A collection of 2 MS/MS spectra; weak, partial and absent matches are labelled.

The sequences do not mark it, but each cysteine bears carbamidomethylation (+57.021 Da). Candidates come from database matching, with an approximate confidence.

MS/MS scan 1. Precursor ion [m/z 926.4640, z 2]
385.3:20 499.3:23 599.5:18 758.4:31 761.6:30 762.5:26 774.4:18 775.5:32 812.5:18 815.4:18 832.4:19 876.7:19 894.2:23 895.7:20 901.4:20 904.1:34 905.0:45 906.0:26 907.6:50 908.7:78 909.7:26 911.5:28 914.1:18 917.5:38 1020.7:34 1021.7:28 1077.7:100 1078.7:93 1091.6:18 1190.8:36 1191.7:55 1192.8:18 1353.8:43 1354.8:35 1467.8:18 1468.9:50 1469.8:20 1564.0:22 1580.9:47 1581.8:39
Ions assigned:
385.3  y3+
499.3  b5+ or y4+
758.4  b7-NH3+
761.6  y6+
775.5  b7+
876.7  y7+
917.5  precursor-H2O++
1020.7  y9+
1021.7  y9+ isotope
1077.7  y10+
1091.6  b11+
1190.8  y11+
1353.8  y12+
1354.8  y12+ isotope
1467.8  b14+
1468.9  y13+
1469.8  y13+ isotope
1580.9  b15+
1581.8  b15+ isotope
Potential peptides:
  IGNVN(+0.98)YLGSGDYVNIPR (fair)
  IGN(+0.98)VNYLGSGDYVNIPR (speculative)
These differ only in where the modification sits.

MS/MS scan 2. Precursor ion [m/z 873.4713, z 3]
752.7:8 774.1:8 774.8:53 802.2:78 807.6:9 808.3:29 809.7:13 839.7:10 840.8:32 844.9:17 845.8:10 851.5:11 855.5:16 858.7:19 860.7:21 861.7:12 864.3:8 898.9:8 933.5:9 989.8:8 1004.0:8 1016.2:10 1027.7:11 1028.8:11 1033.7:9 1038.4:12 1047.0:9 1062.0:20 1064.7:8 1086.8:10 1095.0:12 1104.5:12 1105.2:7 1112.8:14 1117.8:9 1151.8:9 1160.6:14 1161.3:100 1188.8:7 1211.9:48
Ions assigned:
933.5  y17++
989.8  y18++
1062.0  y20++
1064.7  b11-H2O+
1086.8  b21++
1160.6  y22++
1188.8  y11+
Potential peptides:
  VPTPTGSLTDLTFVAEKEVSVEAVK as its M+1 isotope (fair)

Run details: Proteolytic enzyme: trypsin. Fragment tolerance: 0.5 m/z.